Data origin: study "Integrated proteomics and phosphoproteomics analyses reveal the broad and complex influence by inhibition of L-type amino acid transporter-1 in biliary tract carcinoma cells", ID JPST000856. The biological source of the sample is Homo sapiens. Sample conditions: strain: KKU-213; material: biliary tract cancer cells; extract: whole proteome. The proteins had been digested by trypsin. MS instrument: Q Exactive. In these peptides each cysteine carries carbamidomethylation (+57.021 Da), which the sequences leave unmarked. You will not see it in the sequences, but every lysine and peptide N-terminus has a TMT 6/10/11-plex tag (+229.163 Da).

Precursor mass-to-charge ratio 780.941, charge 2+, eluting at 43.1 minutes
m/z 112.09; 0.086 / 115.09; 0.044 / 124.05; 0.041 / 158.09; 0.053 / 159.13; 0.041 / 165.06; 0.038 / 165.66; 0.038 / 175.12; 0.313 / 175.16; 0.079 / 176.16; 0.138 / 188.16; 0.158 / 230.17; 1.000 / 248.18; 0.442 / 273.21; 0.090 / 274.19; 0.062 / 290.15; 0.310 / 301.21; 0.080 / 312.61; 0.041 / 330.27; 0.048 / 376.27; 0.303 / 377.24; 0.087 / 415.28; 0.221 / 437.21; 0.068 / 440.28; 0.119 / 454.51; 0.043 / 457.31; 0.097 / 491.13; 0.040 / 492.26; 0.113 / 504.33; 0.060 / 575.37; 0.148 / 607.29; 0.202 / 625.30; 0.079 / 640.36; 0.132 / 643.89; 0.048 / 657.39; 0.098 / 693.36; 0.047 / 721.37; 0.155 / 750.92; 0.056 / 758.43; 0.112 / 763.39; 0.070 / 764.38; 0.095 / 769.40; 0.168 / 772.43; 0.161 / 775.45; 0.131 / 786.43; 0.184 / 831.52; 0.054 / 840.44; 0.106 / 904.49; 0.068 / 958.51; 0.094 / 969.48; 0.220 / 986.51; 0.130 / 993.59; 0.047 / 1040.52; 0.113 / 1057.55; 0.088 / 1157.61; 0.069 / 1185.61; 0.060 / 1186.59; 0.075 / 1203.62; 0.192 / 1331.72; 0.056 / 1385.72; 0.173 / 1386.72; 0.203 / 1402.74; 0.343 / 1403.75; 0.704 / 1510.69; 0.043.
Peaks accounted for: 376.27 -> y1 | 504.33 -> y2 | 575.37 -> y3 | 775.45 -> y5 | 904.49 -> y6 | 301.21 -> b1 | 457.31 -> b2 | 657.39 -> b4 | 786.43 -> b5 | 986.51 -> b7 | 1057.55 -> b8 | 1185.61 -> b9 | 440.28 -> b2-17 | 640.36 -> b4-17 | 769.40 -> b5-17 | 840.44 -> b6-17 | 969.48 -> b7-17 | 1040.52 -> b8-17 | 273.21 -> a1 | 758.43 -> a5 | 958.51 -> a7 | 1157.61 -> a9 | 772.43 -> precursor-17^2 | 112.09 -> Imm-R-17 | 230.17 -> cleaved tag
Proposed peptide: ARAEEAEAQK, very high, 99%
Chemical formula: C60[13C]8H115N17[15N]2O22; Matched intensity: 44%; Bonds covered: 7 of 9; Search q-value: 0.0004; Protein: Plectin (PLEC, Q15149); Protein's organism: Homo sapiens; Residues whose order the peaks leave open: A3-E4, A6-E7